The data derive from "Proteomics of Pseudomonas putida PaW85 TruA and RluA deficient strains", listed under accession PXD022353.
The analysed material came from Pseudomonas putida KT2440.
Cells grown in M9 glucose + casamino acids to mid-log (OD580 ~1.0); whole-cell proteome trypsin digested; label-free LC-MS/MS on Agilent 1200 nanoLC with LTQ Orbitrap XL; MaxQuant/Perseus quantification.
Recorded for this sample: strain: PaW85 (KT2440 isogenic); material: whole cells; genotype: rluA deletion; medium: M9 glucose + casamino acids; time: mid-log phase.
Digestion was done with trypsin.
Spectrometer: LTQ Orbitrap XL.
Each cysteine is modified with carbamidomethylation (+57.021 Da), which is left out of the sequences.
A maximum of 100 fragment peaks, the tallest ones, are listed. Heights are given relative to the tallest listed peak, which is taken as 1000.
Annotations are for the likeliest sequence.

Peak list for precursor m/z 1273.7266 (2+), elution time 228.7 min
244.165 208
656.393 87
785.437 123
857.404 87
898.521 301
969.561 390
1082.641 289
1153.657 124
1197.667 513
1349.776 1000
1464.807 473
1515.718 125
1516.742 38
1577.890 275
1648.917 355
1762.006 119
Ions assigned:
- y(2), 244.165
- b(6), 656.393
- b(7), 785.437
- b(8), 898.521
- b(9), 969.561
- b(10), 1082.641
- y(11), 1153.657
- b(11), 1197.667
- y(13), 1349.776
- y(14), 1464.807
- y(15), 1577.890
- y(16), 1648.917
- y(17), 1762.006
Matches:
- VKTDVLELAIDPVGGDIVQLNLPK (probable, 90%)
Modifications: none; Mass error: +0.8 ppm; Bonds covered: 8 of 23; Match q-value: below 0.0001; Source protein: Membrane protein insertase YidC (yidC, P0A140); Protein positions: 85-108